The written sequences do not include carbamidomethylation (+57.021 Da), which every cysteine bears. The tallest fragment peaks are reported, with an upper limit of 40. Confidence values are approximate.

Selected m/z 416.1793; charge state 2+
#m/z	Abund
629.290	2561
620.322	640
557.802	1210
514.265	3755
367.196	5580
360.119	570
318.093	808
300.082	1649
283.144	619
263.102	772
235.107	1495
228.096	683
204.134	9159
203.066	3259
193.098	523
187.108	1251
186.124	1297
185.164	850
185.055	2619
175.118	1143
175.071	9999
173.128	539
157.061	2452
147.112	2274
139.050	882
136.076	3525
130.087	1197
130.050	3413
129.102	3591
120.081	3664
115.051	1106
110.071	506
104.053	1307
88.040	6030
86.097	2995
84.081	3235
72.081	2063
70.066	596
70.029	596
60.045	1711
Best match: DSDFYGK
ID confidence: high
Other candidates: none in contention
PTMs: none | Mass error: -0.7 ppm | Share of listed intensity explained: 75% | Backbone bonds with an ion: 5 of 6 | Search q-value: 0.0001 | Measured neutral mass: 830.344 Da | Order taken from the database: D1-S2
Ion assignments:
60.05,Imm-S
84.08,Imm-K-NH3
88.04,a1
120.08,Imm-F
129.10,y1-H2O
130.09,y1-NH3
136.08,Imm-Y
147.11,y1
175.07,a2
185.06,b2-H2O
186.12,y2-H2O
187.11,y2-NH3
203.07,b2
204.13,y2
235.11,int. DF-CO
263.10,int. DF
300.08,b3-H2O
318.09,b3
367.20,y3
514.27,y4
629.29,y5

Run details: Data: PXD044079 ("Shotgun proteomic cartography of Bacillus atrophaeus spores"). The biological material was derived from Bacillus atrophaeus ATCC 9372. Experimental condition: strain: ATCC 9372; material: spores; extract: SDS-PAGE single band, trypsin digest. Proteins were subjected to digestion with trypsin. The peptides were measured on Q Exactive HF.